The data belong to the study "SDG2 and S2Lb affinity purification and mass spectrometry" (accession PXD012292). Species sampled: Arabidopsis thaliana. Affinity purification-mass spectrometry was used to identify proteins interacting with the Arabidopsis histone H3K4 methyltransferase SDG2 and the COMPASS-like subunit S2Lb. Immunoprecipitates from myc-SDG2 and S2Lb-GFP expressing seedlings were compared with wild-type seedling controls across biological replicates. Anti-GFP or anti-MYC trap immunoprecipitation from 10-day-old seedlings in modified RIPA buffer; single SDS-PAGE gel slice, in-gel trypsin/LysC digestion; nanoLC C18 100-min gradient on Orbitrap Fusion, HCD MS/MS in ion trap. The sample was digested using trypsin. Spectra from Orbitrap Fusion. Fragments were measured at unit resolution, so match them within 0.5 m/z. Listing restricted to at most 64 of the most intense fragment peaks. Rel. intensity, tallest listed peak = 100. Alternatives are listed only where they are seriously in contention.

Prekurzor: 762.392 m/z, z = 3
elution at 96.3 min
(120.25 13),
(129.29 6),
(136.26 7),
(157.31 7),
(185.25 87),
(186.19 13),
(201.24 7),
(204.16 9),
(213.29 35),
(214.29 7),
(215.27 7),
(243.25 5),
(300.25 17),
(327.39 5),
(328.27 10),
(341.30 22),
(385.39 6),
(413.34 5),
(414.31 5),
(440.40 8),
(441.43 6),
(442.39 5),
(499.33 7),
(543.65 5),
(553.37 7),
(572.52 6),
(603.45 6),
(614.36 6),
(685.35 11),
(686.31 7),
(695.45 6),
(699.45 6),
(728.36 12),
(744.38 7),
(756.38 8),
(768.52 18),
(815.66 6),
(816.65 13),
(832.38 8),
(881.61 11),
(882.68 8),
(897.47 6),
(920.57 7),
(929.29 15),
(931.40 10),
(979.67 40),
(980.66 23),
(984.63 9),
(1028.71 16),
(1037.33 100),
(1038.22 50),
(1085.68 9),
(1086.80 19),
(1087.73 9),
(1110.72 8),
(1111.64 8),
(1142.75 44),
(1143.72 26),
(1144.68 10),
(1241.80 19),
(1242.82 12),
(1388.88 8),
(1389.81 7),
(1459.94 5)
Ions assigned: y2 at 204.16, y3 at 341.30, y4 at 440.40, y5 at 553.37, y7 at 768.52, y8 at 881.61, y9 at 1028.71, y10 at 1085.68, y10^2+ at 543.65, y11 at 1142.75, y12 at 1241.80, y13 at 1388.88, y14 at 1459.94, y16^2+ at 816.65, y19^2+ at 929.29, y20^2+ at 979.67, y21^2+ at 1037.33, y22^2+ at 1086.80, b2 at 213.29, b3 at 328.27, b10 at 897.47, y1-H2O at 129.29, a2 at 185.25, a3 at 300.25, F immonium at 120.25, y8 M+1 at 882.68, y12 M+1 at 1242.82, y13 M+1 at 1389.81
Peptide: LVDTN(-17.03)GAGDAFVGGFLSQLVHGK (favoured, 70%)